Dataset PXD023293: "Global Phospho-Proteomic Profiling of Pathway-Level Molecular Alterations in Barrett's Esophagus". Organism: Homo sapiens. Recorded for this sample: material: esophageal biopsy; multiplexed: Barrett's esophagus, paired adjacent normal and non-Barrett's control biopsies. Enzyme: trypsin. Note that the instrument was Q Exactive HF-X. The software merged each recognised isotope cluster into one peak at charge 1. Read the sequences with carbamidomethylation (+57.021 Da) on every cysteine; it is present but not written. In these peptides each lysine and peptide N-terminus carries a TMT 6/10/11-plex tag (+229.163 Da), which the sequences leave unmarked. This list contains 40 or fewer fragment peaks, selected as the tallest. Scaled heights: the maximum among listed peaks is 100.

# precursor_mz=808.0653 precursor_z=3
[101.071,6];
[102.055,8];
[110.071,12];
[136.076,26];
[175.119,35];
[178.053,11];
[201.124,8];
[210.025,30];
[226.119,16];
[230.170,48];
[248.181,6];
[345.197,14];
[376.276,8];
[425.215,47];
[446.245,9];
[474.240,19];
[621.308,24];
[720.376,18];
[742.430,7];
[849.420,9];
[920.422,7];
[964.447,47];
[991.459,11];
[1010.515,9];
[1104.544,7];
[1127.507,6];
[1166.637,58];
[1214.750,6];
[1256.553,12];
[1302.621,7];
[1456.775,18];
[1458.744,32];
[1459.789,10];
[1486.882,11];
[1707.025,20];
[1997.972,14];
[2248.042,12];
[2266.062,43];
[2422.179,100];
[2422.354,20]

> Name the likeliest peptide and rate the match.
DEFVEDYEPTKADSYR
Probability: 0.99
Alternative assignments: none close

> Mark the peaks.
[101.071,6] unknown;
[102.055,8] imm E;
[110.071,12] unknown;
[136.076,26] imm Y;
[175.119,35] y1;
[178.053,11] unknown;
[201.124,8] unknown;
[210.025,30] unknown;
[226.119,16] unknown;
[230.170,48] intact tag;
[248.181,6] unknown;
[345.197,14] b1;
[376.276,8] unknown;
[425.215,47] y3;
[446.245,9] a2;
[474.240,19] b2;
[621.308,24] b3;
[720.376,18] b4;
[742.430,7] int(PTKAD);
[849.420,9] b5;
[920.422,7] unknown;
[964.447,47] b6;
[991.459,11] unknown;
[1010.515,9] unknown;
[1104.544,7] unknown;
[1127.507,6] b7;
[1166.637,58] y8;
[1214.750,6] unknown;
[1256.553,12] b8;
[1302.621,7] unknown;
[1456.775,18] unknown;
[1458.744,32] y10;
[1459.789,10] unknown;
[1486.882,11] unknown;
[1707.025,20] unknown;
[1997.972,14] b13;
[2248.042,12] unknown;
[2266.062,43] unknown;
[2422.179,100] parent;
[2422.354,20] unknown